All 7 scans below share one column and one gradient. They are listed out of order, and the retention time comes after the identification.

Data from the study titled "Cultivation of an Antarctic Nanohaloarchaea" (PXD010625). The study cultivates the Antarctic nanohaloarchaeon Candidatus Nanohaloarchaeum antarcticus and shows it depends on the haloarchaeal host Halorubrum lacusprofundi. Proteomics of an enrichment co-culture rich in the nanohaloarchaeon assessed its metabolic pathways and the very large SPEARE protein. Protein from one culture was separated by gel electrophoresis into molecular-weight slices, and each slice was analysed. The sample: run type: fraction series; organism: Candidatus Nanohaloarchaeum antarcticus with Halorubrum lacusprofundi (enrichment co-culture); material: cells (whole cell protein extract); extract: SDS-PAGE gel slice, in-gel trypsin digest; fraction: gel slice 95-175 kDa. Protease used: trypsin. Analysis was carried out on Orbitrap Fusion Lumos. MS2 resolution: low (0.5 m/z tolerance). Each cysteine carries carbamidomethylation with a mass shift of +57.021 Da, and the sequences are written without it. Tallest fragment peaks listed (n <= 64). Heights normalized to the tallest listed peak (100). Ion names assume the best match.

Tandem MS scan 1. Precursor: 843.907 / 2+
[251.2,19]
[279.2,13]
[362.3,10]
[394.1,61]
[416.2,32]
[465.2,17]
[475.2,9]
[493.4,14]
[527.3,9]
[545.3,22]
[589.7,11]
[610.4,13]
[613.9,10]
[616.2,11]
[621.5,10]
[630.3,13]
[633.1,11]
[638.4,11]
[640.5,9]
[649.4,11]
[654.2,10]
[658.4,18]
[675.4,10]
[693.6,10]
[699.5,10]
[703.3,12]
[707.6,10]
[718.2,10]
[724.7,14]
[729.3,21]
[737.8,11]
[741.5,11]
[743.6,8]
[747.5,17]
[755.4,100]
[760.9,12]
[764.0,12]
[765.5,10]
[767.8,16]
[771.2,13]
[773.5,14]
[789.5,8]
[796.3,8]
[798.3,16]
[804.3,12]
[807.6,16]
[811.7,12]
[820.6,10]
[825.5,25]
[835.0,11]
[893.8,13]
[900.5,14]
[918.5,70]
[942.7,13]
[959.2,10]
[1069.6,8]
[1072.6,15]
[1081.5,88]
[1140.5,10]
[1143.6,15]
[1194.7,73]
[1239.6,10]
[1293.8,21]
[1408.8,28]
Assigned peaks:
| m/z | ion |
|---|---|
| 251.2 | a2+ |
| 279.2 | b2+ |
| 394.1 | b3+ |
| 416.2 | y4+ |
| 465.2 | a4+ |
| 475.2 | b4-H2O+ |
| 493.4 | b4+ |
| 527.3 | y5-H2O+ |
| 545.3 | y5+ |
| 658.4 | y6+ |
| 741.5 | a6+ |
| 755.4 | y7+ |
| 835.0 | p-H2O++ |
| 900.5 | y8-H2O+ |
| 918.5 | y8+ |
| 1081.5 | y9+ |
| 1194.7 | y10+ |
| 1293.8 | y11+ |
| 1408.8 | y12+ |
ID: MFDVLYYPLEGPDK
Confidence: confident
Lower-ranked matches: none
RT: 39.7 min

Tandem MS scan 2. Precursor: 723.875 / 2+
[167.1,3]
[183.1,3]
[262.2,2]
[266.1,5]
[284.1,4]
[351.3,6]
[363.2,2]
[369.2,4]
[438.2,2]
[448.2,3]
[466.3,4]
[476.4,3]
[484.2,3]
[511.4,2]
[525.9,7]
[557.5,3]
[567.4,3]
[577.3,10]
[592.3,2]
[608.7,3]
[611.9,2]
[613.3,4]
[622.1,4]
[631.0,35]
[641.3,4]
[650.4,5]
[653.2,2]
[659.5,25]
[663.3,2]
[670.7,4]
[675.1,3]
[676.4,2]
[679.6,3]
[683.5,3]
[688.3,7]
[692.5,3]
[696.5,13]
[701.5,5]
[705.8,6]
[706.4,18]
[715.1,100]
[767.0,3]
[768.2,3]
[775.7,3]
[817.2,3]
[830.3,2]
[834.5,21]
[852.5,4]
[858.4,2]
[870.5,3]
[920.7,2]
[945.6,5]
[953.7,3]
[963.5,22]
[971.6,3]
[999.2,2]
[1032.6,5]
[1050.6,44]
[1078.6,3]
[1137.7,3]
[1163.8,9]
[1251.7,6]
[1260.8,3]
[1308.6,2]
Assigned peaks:
| m/z | ion |
|---|---|
| 262.2 | y2+ |
| 266.1 | b3-H2O+ |
| 284.1 | b3+ |
| 363.2 | y3+ |
| 369.2 | a4+ |
| 466.3 | b5-H2O+ |
| 476.4 | y4+ |
| 484.2 | b5+ |
| 525.9 | y9++ |
| 577.3 | y5+ |
| 613.3 | b6+ |
| 631.0 | y11++ |
| 659.5 | y12++ |
| 706.4 | y6+ |
| 715.1 | p-H2O++ |
| 834.5 | y7+ |
| 852.5 | b8-H2O+ |
| 870.5 | b8+ |
| 945.6 | y8-H2O+ |
| 963.5 | y8+ |
| 1032.6 | y9-H2O+ |
| 1050.6 | y9+ |
| 1163.8 | y10+ |
| 1260.8 | y11+ |
ID: EGPLSEKETLTSR
Confidence: confident
Lower-ranked matches: none
RT: 25.2 min

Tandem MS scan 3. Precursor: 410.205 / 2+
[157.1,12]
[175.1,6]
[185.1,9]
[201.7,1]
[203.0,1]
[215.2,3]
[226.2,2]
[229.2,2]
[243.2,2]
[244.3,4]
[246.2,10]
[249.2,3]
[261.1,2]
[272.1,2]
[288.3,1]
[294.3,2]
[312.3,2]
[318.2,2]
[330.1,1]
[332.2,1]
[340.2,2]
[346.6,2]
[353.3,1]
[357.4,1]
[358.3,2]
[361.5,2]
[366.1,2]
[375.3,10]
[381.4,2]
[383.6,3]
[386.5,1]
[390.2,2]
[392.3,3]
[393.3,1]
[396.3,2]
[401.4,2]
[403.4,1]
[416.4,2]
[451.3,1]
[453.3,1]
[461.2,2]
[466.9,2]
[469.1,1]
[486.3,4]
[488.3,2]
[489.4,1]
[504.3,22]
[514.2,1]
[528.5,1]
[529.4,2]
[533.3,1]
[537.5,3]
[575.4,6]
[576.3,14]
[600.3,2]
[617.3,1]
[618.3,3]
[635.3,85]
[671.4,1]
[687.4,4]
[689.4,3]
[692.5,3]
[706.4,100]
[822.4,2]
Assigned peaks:
| m/z | ion |
|---|---|
| 157.1 | a2+ or y1-H2O+ |
| 175.1 | y1+ |
| 185.1 | b2+ |
| 246.2 | y2+ |
| 318.2 | y5++ |
| 375.3 | y3+ |
| 401.4 | p-H2O++ |
| 486.3 | y4-H2O+ |
| 504.3 | y4+ |
| 618.3 | y5-NH3+ |
| 635.3 | y5+ |
| 689.4 | y6-NH3+ |
| 706.4 | y6+ |
ID: IAMEEAR
Confidence: confident
Lower-ranked matches: none
RT: 22.9 min

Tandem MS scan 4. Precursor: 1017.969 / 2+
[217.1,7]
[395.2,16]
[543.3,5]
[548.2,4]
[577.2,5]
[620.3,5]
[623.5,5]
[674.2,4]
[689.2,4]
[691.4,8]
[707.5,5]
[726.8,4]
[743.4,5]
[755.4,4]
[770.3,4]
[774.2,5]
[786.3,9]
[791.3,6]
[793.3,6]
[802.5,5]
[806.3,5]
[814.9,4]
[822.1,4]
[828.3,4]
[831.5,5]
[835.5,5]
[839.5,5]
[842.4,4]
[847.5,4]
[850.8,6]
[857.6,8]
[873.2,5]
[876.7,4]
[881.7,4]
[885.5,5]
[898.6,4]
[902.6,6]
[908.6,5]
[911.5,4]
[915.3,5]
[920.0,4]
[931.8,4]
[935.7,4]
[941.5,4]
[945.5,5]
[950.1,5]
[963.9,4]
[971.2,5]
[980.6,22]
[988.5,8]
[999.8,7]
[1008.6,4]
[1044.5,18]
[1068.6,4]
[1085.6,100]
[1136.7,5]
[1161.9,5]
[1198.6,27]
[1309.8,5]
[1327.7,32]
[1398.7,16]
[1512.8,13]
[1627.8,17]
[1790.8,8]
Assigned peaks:
| m/z | ion |
|---|---|
| 217.1 | a2+ |
| 395.2 | y3+ |
| 543.3 | y9++ |
| 620.3 | b5-NH3+ |
| 623.5 | y5+ |
| 691.4 | b6-NH3+ |
| 786.3 | y6+ |
| 839.5 | y7-H2O+ |
| 857.6 | y7+ |
| 988.5 | y8+ |
| 1068.6 | y9-NH3+ |
| 1085.6 | y9+ |
| 1198.6 | y10+ |
| 1309.8 | y11-H2O+ |
| 1327.7 | y11+ |
| 1398.7 | y12+ |
| 1512.8 | y13+ |
| 1627.8 | y14+ |
| 1790.8 | y15+ |
ID: MLYDNAELPMAYLDGYR
Confidence: confident
Lower-ranked matches: none
RT: 39.6 min

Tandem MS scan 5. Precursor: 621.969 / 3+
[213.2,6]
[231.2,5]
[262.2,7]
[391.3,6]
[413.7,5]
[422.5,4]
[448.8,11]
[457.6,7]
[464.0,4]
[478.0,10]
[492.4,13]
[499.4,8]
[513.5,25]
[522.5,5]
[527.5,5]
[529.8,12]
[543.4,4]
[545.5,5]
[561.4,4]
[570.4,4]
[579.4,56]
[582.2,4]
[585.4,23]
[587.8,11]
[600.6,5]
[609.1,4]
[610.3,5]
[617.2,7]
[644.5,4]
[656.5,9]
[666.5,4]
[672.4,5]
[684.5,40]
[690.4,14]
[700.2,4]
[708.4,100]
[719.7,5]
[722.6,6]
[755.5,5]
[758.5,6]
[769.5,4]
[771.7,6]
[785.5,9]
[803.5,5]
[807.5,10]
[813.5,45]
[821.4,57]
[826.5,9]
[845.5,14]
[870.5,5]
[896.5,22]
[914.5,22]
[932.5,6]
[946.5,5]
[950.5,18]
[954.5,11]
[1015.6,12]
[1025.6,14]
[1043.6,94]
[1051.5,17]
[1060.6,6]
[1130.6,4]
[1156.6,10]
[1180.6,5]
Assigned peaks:
| m/z | ion |
|---|---|
| 262.2 | y2+ |
| 391.3 | y3+ |
| 448.8 | b8-H2O++ |
| 492.4 | y4+ |
| 513.5 | b9-H2O++ |
| 522.5 | b9++ |
| 579.4 | y5+ |
| 585.4 | b5+ |
| 666.5 | b6-H2O+ |
| 684.5 | b6+ |
| 690.4 | y6-H2O+ |
| 708.4 | y6+ |
| 785.5 | a7+ |
| 803.5 | y7-H2O+ |
| 813.5 | b7+ |
| 821.4 | y7+ |
| 845.5 | b15++ |
| 896.5 | b8-H2O+ |
| 914.5 | b8+ |
| 932.5 | y8-H2O+ |
| 950.5 | y8+ |
| 1025.6 | b9-H2O+ |
| 1043.6 | b9+ |
| 1051.5 | y9+ |
| 1156.6 | b10+ |
| 1180.6 | y10+ |
ID: ERLDAVETEIESTESR
Confidence: confident
Lower-ranked matches: none
RT: 30.3 min

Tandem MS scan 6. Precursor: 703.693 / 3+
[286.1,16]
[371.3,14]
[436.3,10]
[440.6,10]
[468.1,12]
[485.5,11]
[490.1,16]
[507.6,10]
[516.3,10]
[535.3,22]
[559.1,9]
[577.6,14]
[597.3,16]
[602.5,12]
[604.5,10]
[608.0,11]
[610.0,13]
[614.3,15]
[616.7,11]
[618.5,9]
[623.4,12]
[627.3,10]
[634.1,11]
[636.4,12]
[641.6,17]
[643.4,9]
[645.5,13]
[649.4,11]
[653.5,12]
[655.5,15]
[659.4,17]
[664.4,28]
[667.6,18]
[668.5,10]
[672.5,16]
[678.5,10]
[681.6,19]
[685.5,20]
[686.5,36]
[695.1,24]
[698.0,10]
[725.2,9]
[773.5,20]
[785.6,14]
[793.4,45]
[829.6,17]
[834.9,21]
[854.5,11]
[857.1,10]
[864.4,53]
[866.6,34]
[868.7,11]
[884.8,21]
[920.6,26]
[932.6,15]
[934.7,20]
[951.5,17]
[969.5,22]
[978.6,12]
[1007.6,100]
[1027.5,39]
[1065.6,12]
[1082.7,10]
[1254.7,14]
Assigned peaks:
| m/z | ion |
|---|---|
| 286.1 | b3+ |
| 436.3 | y3+ |
| 485.5 | b10++ |
| 535.3 | y4+ |
| 623.4 | b12++ |
| 664.4 | y5+ |
| 698.0 | p-H2O+++ |
| 793.4 | y6+ |
| 864.4 | y7+ |
| 969.5 | b10+ |
| 1027.5 | y8+ |
| 1082.7 | b11+ |
| 1254.7 | y11+ |
ID: TLATQLNLGGLYAEEVCTR
Confidence: confident
Lower-ranked matches: none
RT: 37.4 min

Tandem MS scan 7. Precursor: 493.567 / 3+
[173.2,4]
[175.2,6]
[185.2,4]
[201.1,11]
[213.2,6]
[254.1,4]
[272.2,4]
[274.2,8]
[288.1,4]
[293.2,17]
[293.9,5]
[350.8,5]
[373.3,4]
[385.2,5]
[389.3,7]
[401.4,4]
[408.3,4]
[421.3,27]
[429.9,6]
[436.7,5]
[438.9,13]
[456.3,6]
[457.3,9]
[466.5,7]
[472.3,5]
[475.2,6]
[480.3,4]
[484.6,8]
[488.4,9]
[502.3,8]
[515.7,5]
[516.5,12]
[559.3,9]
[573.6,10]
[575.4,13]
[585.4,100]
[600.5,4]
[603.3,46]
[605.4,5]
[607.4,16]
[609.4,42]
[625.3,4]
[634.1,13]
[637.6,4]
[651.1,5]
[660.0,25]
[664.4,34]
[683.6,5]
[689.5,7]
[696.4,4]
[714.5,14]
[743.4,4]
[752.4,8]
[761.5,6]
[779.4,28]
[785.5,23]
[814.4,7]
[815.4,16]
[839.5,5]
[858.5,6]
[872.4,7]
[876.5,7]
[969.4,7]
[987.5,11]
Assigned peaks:
| m/z | ion |
|---|---|
| 175.2 | y1+ |
| 213.2 | b2-H2O+ |
| 274.2 | y2+ |
| 350.8 | b6++ |
| 408.3 | b7++ |
| 421.3 | y3+ |
| 438.9 | y8++ |
| 502.3 | b4+ |
| 575.4 | a5+ |
| 603.3 | b5+ or b11++ |
| 607.4 | y5+ |
| 664.4 | y6+ |
| 689.5 | y12++ |
| 779.4 | y7+ |
| 815.4 | b7+ |
| 858.5 | y8-H2O+ |
| 872.4 | b8+ |
| 876.5 | y8+ |
| 969.4 | b9-H2O+ |
| 987.5 | b9+ |
ID: TERDTPDGDAFVR
Confidence: confident
Lower-ranked matches: none
RT: 25.1 min